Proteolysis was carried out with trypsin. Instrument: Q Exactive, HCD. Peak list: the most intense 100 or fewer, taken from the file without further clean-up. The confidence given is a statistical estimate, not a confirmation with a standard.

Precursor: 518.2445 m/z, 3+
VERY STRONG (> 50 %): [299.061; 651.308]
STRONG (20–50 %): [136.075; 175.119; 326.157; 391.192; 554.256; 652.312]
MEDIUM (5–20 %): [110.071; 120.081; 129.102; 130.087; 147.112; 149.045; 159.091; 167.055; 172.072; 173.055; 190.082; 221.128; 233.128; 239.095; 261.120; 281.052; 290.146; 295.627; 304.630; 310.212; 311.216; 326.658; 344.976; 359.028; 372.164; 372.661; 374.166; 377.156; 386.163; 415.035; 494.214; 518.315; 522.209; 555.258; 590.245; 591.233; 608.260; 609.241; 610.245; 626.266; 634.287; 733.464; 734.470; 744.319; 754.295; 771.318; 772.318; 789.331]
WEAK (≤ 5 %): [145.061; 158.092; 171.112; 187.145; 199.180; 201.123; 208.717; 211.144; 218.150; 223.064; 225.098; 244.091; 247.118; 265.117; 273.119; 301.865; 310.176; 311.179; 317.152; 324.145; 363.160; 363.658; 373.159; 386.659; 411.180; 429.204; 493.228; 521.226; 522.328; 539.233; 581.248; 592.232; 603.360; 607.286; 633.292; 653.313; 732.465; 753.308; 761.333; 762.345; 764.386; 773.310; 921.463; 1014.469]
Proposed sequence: QSWHSYIPYTDR, probability 0.99
PTMs: none
Formula: C71H97N19O21
Mass error: +0.7 ppm
Explained intensity: 50%
Bond coverage: 8 of 11
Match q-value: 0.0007
Observed mass: 1551.712 Da
Annotated peaks:
y5	651.308
y1	175.119
Imm-Y	136.075
y4	554.256
y5++	326.157
y5 13C	652.312
y3	391.192
b5-NH3	609.241
Imm-H	110.071
b6-H2O	771.318
y5++ 13C	326.658
b5-H2O++	304.630
b6-H2O 13C	772.318
b4-NH3	522.209
b6	789.331
b5-H2O	608.260
y4 13C	555.258
Imm-W	159.091
b5	626.266
y5-NH3	634.287
y2	290.146
b6-H2O++	386.163
y3-NH3	374.166
b5-NH3 13C	610.245
b4-H2O	521.226
y1-NH3	158.092
int IP	211.144
int WH	324.145
int SWH	411.180
int HS	225.098
y5-H2O++	317.152
y5 13C2	653.313
b4	539.233
a6	761.333
y6	764.386
y5-H2O	633.292
b6-NH3++	386.659
y2-NH3	273.119
int YT	265.117